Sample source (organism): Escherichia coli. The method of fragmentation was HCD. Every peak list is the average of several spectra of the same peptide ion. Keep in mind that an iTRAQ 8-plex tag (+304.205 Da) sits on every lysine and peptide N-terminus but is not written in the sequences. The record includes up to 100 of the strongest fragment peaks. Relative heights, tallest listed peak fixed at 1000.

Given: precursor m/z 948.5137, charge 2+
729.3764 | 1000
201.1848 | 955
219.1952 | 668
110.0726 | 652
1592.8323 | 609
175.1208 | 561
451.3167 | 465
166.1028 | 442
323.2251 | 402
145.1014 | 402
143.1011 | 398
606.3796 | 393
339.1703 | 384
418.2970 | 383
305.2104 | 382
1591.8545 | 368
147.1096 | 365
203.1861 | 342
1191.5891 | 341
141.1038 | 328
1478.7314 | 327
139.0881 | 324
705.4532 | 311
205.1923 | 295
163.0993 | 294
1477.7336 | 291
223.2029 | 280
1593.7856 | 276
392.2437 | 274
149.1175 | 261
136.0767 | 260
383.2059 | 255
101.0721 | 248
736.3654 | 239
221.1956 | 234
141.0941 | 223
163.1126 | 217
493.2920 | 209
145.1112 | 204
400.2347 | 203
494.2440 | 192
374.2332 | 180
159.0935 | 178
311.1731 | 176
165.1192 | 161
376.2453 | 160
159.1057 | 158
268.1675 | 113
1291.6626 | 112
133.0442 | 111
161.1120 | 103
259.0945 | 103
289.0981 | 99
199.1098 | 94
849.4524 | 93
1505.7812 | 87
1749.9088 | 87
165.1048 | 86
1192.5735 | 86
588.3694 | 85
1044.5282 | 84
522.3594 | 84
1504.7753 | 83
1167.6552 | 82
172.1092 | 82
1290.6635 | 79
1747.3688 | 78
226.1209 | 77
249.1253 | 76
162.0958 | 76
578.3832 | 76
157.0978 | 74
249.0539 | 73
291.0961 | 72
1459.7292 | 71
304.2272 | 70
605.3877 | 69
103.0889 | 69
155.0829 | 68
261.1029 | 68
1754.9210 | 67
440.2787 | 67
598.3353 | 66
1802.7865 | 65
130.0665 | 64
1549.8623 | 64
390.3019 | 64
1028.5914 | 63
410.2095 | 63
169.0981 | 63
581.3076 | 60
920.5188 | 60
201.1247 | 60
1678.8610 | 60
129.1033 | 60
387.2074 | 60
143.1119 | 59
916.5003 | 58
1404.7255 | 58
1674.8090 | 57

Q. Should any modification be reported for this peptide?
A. No modifications to list.

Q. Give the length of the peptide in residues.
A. The peptide has 15 residues.

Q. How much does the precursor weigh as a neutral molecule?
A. The calculation (m/z − 1.00728) × 2 returns 1895.013 Da.

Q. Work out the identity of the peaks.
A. 175.1208 -> y(1)+ | 226.1209 -> internal PGA | 305.2104 -> tag ion | 383.2059 -> y(4)-NH3+ | 392.2437 -> b(1)+ | 400.2347 -> y(4)+ | 493.2920 -> b(2)+ | 578.3832 -> a(3)+ | 581.3076 -> y(6)-NH3+ | 588.3694 -> b(3)-H2O+ | 598.3353 -> y(6)+ | 606.3796 -> b(3)+ | 705.4532 -> b(4)+ | 729.3764 -> y(7)+ | 1044.5282 -> y(10)+ | 1167.6552 -> b(8)+ | 1191.5891 -> y(11)+ | 1192.5735 -> y(11)+ isotope | 1290.6635 -> y(12)+ | 1291.6626 -> y(12)+ isotope | 1504.7753 -> y(14)+ | 1505.7812 -> y(14)+ isotope

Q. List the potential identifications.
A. STLVFTVDMPTPGAR
ID confidence: 99%

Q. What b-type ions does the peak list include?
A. b1, b2, b3, b4 and b8.

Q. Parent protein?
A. L-lactate dehydrogenase (lldD, P33232), residues 150 to 164.

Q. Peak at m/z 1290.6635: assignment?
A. m/z 1290.6635 is due to y(12)+, that is, the last 12 residues (VFTVDMPTPGAR), charge 1+.